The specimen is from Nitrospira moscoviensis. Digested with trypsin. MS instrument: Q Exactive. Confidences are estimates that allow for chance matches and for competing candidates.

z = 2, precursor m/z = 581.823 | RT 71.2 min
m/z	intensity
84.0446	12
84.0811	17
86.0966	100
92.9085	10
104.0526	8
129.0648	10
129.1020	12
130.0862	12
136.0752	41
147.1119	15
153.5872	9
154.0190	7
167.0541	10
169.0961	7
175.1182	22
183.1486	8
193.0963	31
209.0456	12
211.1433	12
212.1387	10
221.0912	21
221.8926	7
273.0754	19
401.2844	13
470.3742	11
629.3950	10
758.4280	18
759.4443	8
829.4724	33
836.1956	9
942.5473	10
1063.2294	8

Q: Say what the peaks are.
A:
84.04,imm(E-H2O)
86.10,imm(L/I)
136.08,imm(Y)
175.12,y1
193.10,a2
221.09,b2
401.28,y3
629.40,y5
758.43,y6
829.47,y7
942.55,y8

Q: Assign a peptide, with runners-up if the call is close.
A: GYIAEIDLIR
Confidence: confident

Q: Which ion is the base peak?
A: Peak at m/z 86.0966, assigned imm(L/I): the immonium ion of leucine or isoleucine.

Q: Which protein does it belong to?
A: Putative Outer membrane protein TolC (NITMOv2_2412, A0A0K2GDZ7), residues 194 to 203.